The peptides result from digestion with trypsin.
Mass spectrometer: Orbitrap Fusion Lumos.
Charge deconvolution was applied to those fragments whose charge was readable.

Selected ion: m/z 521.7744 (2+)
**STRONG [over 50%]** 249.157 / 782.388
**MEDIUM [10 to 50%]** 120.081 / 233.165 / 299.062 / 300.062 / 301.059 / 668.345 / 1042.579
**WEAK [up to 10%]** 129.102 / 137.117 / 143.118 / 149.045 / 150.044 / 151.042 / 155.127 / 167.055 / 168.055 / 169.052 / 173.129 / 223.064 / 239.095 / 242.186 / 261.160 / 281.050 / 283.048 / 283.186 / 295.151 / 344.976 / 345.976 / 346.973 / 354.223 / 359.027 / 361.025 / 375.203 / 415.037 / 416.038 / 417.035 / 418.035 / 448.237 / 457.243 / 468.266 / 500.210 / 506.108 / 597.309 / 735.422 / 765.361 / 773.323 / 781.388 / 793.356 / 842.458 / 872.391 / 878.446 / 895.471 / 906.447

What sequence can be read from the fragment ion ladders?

A precursor at m/z 521.7744 with charge 2+ means a neutral mass of 1041.534 Da.

The y series is read from the C-terminus and starts from water plus a proton (19.018):
y1 155.127: +136.109 = K(+8.01)
y2 283.186: +128.059 = Q
y3 354.223: +71.037 = A
y4 468.266: +114.043 = N
y5 597.309: +129.043 = E
y6 668.345: +71.036 = A
y7 782.388: +114.043 = N
y8 895.471: +113.083 = L/I
Step from the final y ion to the whole peptide (MH+): 147.07 = F

b series, read from the N-terminus, beginning at a proton (1.007):
b2 261.160: +260.153 = a gap (could be F + L/I, in either order)
b3 375.203: +114.043 = N

The match is FLNAENAQK(+8) (calculated mass 1041.533 Da). These steps cannot tell L from I.

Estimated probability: 99%
Peak labels: y7 (782.388); a2 (233.165); imm(F) (120.081); y6 (668.345); b2 (261.160); y8 (895.471); y7-17 (765.361); y5 (597.309); y4 (468.266); b3 (375.203); y8-17 (878.446); y1-18 (137.117); y3 (354.223); y2 (283.186); y8^2 (448.237); y1 (155.127)